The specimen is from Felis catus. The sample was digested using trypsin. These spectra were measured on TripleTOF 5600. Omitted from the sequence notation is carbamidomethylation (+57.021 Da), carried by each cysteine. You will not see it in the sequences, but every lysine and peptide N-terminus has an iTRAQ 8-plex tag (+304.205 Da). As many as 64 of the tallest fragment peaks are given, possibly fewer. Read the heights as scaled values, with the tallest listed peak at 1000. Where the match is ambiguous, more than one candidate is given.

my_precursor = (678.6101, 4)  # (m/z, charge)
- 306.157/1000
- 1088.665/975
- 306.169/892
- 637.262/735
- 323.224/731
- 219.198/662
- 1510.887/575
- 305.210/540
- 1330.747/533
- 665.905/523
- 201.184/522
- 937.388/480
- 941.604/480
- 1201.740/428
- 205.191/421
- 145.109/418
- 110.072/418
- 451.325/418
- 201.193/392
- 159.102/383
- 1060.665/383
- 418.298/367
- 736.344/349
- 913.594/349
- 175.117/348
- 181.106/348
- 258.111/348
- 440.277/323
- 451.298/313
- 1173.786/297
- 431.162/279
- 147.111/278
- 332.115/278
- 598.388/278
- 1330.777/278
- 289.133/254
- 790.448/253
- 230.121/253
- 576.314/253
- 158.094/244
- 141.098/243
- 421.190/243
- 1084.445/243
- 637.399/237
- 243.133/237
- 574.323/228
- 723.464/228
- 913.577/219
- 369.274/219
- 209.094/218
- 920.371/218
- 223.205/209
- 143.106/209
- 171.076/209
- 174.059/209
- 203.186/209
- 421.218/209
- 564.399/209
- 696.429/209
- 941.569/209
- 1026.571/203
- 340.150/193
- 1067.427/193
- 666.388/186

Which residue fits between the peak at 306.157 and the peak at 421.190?
The difference is 115.033, which corresponds to aspartate (D), residue mass 115.027.

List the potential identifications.
KGFFIEPTVFSNVTDDMR [99%]

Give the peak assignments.
175.12: y1 | 306.16: y2 | 421.19: y3 | 637.26: y5 | 937.39: y8 | 1084.45: y9 | 941.60: b3 | 1088.67: b4 | 1201.74: b5 | 1330.78: b6 | 665.91: b6^2 | 158.09: y1-NH3 | 289.13: y2-NH3 | 920.37: y8-NH3 | 1067.43: y9-NH3 | 1510.89: b8-H2O | 913.59: a3 | 1060.67: a4 | 305.21: cleaved tag

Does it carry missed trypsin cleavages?
Missed cleavages: 1; C-terminal to K1.

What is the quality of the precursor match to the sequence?
The calculated value is m/z 678.6135, and the resulting error is -5.0 ppm.

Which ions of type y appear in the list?
y1, y2, y3, y5, y8 and y9.

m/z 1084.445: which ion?
m/z 1084.445 is identified as y9, representing the last 9 residues (FSNVTDDMR), charge 1+.